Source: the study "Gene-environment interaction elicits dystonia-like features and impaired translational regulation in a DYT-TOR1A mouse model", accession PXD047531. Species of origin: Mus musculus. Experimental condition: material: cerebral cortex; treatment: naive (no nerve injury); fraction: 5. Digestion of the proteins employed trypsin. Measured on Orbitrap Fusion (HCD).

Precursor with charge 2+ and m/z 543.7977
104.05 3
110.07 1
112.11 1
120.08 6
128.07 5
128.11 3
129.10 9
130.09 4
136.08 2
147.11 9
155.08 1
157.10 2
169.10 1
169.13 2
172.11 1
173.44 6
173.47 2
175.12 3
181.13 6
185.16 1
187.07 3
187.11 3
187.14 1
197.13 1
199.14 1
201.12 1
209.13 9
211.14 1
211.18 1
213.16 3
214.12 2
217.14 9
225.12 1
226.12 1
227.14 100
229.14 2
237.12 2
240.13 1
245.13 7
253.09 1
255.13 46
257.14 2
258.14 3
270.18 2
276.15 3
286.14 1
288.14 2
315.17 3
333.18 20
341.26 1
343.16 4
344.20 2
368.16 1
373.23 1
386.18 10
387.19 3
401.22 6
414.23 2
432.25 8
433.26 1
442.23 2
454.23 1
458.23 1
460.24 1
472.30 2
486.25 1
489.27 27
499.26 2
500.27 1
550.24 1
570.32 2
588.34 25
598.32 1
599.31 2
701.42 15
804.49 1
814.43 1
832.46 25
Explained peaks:
y1 +K	147.11
y2 +E	276.15
y3 +G	333.18
y4 +V	432.25
y5 +G	489.27
y6 +V	588.34
y7 +I	701.42
y8 +M	832.46
b2 +[Delta:H(2)C(2)]-EV	255.13
b3 +M	386.18
b4 +I	499.26
b5 +V	598.32
y1-H2O	129.10
y1-NH3	130.09
y2-H2O	258.14
y3-H2O	315.17
y4-H2O	414.23
y6-H2O	570.32
b2-H2O	237.12
b3-H2O	368.16
a1	128.07
a2	227.14
internal VG	157.10
internal IV-CO	185.16
internal GE	187.07
internal IV	213.16
internal MI-CO	217.14
internal MI	245.13
internal IVG	270.18
internal VGE	286.14
internal GVGE	343.16
internal VMI	344.20
internal MIVG	401.22
immonium M	104.05
Likeliest peptide: [Delta:H(2)C(2)]-EVMIVGVGEK
Probability: 0.85
Other possibilities: none of these (0.15)
Modifications: an acetaldehyde adduct on the N-terminus
Calculated monoisotopic mass: 1085.5791 Da
Share of listed intensity explained: 80%
Bond coverage: 8 of 9
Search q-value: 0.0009
Protein: ATP synthase F(1) complex subunit gamma, mitochondrial (Atp5f1c, Q91VR2)
Residues: 127-136
Organism: Mus musculus
Order not fixed by the main ion series: E1-V2